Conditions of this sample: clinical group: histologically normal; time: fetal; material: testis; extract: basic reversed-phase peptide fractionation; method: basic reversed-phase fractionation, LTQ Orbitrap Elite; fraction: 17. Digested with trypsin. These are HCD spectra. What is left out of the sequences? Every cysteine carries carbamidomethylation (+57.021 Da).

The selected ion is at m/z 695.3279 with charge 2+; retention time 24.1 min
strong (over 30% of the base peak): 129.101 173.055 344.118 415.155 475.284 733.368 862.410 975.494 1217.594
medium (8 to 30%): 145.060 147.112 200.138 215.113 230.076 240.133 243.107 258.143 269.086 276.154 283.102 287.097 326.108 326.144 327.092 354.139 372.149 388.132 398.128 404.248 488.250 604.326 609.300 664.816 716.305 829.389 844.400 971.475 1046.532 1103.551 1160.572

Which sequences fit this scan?
(+43.01)-EGGGAIEEEAKEK
ID confidence: high, 99%

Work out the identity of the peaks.
m/z 862.41: y7
m/z 344.12: b4
m/z 975.49: y8
m/z 173.06: b1
m/z 733.37: y6
m/z 129.10: y1-H2O
m/z 1217.59: y12
m/z 475.28: y4
m/z 415.16: b5
m/z 145.06: a1
m/z 404.25: y3
m/z 230.08: b2
m/z 844.40: y7-H2O
m/z 243.11: int(GGGA)
m/z 604.33: y5
m/z 287.10: b3
m/z 276.15: y2
m/z 258.14: y2-H2O
m/z 269.09: b3-H2O
m/z 1103.55: y10
m/z 609.30: y12++
m/z 1046.53: y9
m/z 326.11: b4-H2O
m/z 488.25: y8++
m/z 147.11: y1
m/z 200.14: int(AK)
m/z 388.13: int(EEE)
m/z 1160.57: y11

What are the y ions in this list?
y1, y2, y3, y4, y5, y6, y7, y8, y9, y10, y11 and y12.

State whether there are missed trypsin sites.
The enzyme failed to cut after K11, giving a count of 1.